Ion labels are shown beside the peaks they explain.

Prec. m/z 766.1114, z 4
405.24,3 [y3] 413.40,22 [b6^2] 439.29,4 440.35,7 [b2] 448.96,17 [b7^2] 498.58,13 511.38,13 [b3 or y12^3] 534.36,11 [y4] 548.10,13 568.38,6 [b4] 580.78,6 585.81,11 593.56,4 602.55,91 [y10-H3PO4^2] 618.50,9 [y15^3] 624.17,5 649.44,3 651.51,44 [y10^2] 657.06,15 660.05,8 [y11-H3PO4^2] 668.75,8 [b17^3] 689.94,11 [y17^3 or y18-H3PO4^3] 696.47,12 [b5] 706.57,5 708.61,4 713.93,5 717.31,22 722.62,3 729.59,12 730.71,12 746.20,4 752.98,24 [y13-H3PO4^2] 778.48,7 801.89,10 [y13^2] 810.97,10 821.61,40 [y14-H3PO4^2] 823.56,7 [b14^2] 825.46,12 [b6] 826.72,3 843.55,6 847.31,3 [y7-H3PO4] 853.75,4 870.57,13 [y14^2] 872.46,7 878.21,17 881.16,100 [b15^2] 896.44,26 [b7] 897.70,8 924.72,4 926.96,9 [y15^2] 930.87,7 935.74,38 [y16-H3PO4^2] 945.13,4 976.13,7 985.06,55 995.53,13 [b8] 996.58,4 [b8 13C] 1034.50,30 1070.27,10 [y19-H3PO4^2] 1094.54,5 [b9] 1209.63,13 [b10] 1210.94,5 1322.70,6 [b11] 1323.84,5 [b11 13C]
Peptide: [+229.1629]-PLAGQEAVVDLHADDSRIS[+79.9663]EDETER - 0.90 / [+229.1629]-PLAGQEAVVDLHADDS[+79.9663]RISEDETER - 0.10
Mods: a TMT 6/10/11-plex tag on the N-terminus and phosphorylation on S19
Theoretical neutral mass: 3060.4240 Da
Explained intensity: 65%
Bond coverage: 15 of 24
From protein: Apoptotic chromatin condensation inducer in the nucleus (ACIN1, Q9UKV3)
Species: Homo sapiens

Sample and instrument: The origin of the sample is Homo sapiens. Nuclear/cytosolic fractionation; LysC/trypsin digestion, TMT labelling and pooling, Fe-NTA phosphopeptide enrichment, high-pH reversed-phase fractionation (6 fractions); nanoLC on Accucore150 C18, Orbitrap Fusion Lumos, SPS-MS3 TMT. Sample conditions: strain: HEK293T; material: cells; extract: phosphopeptide enrichment (Fe-NTA); fraction: 4. The protease used was trypsin. Run on Orbitrap Fusion Lumos, fragmented with CID. Low-resolution MS/MS; allow 0.5 m/z on fragment masses.